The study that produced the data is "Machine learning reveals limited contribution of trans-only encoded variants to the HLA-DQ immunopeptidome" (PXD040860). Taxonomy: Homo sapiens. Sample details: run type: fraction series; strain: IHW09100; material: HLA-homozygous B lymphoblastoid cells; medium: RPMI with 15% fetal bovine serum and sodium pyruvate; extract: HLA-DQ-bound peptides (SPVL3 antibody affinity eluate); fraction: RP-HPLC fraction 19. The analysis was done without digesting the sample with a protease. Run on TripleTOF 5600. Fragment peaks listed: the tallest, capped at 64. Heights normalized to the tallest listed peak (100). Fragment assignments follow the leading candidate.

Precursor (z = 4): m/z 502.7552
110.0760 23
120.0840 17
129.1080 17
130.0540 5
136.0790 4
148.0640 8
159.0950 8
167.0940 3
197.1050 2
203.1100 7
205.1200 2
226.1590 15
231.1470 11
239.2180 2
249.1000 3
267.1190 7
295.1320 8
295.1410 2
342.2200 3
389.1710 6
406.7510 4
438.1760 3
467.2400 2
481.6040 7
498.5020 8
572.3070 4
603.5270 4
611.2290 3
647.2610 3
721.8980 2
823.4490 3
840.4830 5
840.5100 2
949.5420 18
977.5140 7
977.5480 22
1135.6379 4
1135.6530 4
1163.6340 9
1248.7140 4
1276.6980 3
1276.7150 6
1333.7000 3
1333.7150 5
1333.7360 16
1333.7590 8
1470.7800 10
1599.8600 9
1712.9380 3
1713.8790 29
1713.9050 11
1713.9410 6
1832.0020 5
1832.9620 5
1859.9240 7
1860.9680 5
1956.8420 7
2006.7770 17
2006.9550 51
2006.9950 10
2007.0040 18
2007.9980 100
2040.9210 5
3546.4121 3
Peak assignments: 120.0840 -> imm F; 130.0540 -> y1-H2O; 148.0640 -> y1; 159.0950 -> imm W; 197.1050 -> b2-NH3; 295.1320 -> y2; 342.2200 -> b3; 438.1760 -> int(GHEN); 498.5020 -> precursor-NH3++++; 823.4490 -> b7-NH3; 840.4830 -> b7; 949.5420 -> a8; 977.5480 -> b8; 1135.6379 -> a9; 1163.6340 -> b9; 1248.7140 -> a10; 1276.6980 -> b10; 1333.7150 -> b11; 1470.7800 -> b12; 1599.8600 -> b13; 1713.8790 -> b14; 1832.9620 -> a15; 1860.9680 -> b15; 2007.9980 -> precursor
Peptide: GRKRNVEHWIGHENFE - 0.99
PTMs: none; Formula: C88H130N30O25; Theoretical neutral mass: 2006.9823 Da; Explained intensity: 47%; Backbone bonds with an ion: 10 of 15; Protein: UDP-glucuronic acid decarboxylase 1 (UXS1, Q8NBZ7); Order not shown by the fragments: G1-K3, R4-E7